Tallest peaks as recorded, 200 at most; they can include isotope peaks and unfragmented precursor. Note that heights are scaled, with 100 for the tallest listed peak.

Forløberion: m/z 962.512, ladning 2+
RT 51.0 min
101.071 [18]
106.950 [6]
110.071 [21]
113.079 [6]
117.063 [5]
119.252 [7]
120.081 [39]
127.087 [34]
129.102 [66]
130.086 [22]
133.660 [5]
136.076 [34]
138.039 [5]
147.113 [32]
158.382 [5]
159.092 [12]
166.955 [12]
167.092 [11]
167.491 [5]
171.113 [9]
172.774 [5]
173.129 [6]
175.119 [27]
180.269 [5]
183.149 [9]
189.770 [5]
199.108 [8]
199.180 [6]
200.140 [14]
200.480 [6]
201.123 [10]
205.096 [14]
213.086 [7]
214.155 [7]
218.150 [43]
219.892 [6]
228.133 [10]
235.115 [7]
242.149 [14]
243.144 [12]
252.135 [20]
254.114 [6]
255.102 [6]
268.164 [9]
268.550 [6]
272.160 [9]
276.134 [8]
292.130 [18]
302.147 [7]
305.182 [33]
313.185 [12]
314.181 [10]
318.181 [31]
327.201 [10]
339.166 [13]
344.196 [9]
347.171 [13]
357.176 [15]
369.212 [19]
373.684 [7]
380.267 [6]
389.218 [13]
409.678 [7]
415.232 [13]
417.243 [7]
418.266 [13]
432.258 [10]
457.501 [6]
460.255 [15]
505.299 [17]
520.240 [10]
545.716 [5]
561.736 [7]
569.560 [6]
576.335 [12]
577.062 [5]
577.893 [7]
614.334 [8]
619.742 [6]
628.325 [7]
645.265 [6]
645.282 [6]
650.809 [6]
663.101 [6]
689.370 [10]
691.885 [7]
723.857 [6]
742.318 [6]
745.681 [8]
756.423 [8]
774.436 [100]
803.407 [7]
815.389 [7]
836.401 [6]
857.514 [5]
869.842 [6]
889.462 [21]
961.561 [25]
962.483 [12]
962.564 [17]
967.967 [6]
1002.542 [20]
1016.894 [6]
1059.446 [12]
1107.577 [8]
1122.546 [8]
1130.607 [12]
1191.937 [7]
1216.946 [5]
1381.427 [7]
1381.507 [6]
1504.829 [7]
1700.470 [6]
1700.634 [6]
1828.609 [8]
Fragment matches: 101.071 is imm Q | 120.081 is imm F | 129.102 is y1-H2O | 130.086 is y1-NH3 | 136.076 is imm Y | 147.113 is y1 | 200.140 is y2-H2O | 201.123 is y2-NH3 | 205.096 is b2 | 218.150 is y2 | 242.149 is internal GIA | 272.160 is internal ASI | 305.182 is y3 | 313.185 is internal GIAA | 314.181 is internal AAK[Carbamyl] | 318.181 is b3 | 357.176 is internal QLD | 389.218 is b4 | 418.266 is y4 | 432.258 is a5 | 460.255 is b5 | 505.299 is y5 | 520.240 is internal YQLD | 576.335 is y6 | 614.334 is b6-NH3 | 756.423 is y8-H2O | 774.436 is y8 | 889.462 is y9 | 1002.542 is y10 | 1130.607 is y11
Proposed peptide: FGIAAK[Carbamyl]YQLDPTASISAK
Certainty: secure, 99%
Other contenders: none found
PTMs: carbamylation on K6; Formula: C87H138N22O27; Calculated mass: 1923.0102 Da; Cleavages seen: 14 of 17; Protein match: Non-selective voltage-gated ion channel VDAC2 (VDAC2, P45880); Protein positions: 230-247; Protein's organism: Homo sapiens; Observed mass: 1923.009 Da; Order not shown by the fragments: F1-G2, K6-Y7, P11-T12

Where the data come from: Sample: Homo sapiens. The sample: clinical group: histologically normal; time: adult; material: CD4+ T cells; extract: SDS-PAGE gel protein fractionation; method: gel fractionation, LTQ Orbitrap Velos; fraction: 19. enzyme=trypsin. Note that fragmentation was by HCD.